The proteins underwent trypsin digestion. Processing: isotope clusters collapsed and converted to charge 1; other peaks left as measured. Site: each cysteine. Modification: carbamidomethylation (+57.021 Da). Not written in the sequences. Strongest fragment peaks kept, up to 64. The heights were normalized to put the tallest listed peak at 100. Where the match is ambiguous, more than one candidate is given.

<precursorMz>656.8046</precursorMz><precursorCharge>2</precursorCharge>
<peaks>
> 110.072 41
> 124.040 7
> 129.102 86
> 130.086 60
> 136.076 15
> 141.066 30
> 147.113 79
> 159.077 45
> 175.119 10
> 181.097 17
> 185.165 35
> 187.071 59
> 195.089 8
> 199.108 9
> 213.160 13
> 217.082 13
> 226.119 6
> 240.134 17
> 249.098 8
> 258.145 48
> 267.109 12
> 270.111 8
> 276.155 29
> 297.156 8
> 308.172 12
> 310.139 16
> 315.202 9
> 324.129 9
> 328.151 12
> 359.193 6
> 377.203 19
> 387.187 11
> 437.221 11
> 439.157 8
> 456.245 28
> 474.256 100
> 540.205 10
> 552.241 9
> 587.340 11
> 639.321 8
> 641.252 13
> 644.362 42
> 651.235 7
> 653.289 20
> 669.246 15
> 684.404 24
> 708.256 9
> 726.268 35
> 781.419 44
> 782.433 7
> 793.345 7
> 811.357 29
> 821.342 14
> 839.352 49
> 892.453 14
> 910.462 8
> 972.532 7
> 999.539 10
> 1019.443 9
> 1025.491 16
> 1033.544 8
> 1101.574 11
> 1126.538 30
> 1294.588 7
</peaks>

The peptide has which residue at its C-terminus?
Lysine, K.

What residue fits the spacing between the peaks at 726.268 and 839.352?
Subtraction gives 113.084, which matches the residue mass of leucine or isoleucine (L/I) (113.084).

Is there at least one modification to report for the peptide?
No, there is none to report.

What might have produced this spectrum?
{"GETDEHGLPTEK": "secure, 99%"}

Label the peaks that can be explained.
y4 at 474.256; y1-H2O at 129.102; y1 at 147.113; y1-NH3 at 130.086; b2 at 187.071; b8 at 839.352; y2-H2O at 258.145; a2 at 159.077; y7 at 781.419; y6 at 644.362; Imm-H at 110.072; b7 at 726.268; y10 at 1126.538; y2 at 276.155; a8 at 811.357; y4-H2O at 456.245; y3 at 377.203; int PT-H2O at 181.097; y9 at 1025.491; int PTE-H2O at 310.139; b6 at 669.246; y8-H2O at 892.453; b8-H2O at 821.342; a6 at 641.252; int TD at 217.082; int PTE at 328.151; int EH at 267.109; int HGL at 308.172; y5 at 587.340; int PT at 199.108; b7-H2O at 708.256; int EHG at 324.129; b10-H2O at 1019.443; int HG at 195.089; int EH-H2O at 249.098; y8 at 910.462; b3-H2O at 270.111; int DEHG at 439.157; b6-H2O at 651.235; y3-H2O at 359.193

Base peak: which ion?
What appears at m/z 474.256 is y4, namely the last 4 residues (PTEK), charge 1+.